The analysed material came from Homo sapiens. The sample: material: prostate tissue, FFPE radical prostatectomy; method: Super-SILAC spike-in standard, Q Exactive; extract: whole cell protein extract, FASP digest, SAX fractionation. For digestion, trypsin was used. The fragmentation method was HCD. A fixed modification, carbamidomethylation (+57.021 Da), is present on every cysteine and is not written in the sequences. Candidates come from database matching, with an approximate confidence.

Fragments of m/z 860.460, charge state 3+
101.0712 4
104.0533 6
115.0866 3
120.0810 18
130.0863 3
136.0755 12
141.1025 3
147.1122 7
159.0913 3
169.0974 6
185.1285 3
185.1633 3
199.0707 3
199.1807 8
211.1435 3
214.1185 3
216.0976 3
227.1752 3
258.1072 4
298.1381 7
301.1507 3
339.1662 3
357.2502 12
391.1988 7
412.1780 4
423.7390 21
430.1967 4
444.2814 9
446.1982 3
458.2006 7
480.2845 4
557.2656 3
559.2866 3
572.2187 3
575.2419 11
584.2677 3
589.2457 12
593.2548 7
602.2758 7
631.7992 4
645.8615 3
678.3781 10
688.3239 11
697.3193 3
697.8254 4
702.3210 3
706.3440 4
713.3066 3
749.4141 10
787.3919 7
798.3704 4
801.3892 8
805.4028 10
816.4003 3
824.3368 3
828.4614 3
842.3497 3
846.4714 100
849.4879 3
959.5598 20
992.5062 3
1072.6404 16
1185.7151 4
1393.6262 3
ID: ESVNYLVSQQNMLLIPASFSPLK via the M+1 peak (0.90)
Mods: none
Monoisotopic mass: 2577.3513 Da
From protein: Protein NipSnap homolog 3B (NIPSNAP3B, Q9BS92)
Residues: 225-247
Neutral mass: 2578.358 Da (M+1 peak)
Ion assignments: imm Q 101.0712, imm M 104.0533, imm F 120.0810, y1-NH3 130.0863, imm Y 136.0755, int(PA-CO) 141.1025, y1 147.1122, int(PA) 169.0974, b2-H2O 199.0707, int(LL-CO) 199.1807, int(IP) 211.1435, int(VN) 214.1185, int(SQ) 216.0976, int(LL) 227.1752, b3-H2O 298.1381, int(SVN) 301.1507, y3 357.2502, int(NYL) 391.1988, b4-H2O 412.1780, y8²⁺ 423.7390, b4 430.1967, y4 444.2814, int(SQQN) 458.2006, y9²⁺ 480.2845, b5-H2O 575.2419, b5 593.2548, y6 678.3781, b6-H2O 688.3239, b6 706.3440, y7 749.4141, b7-H2O 787.3919, b7 805.4028, y8-H2O 828.4614, y8 846.4714, y9 959.5598, y10 1072.6404, y11 1185.7151, b12 1393.6262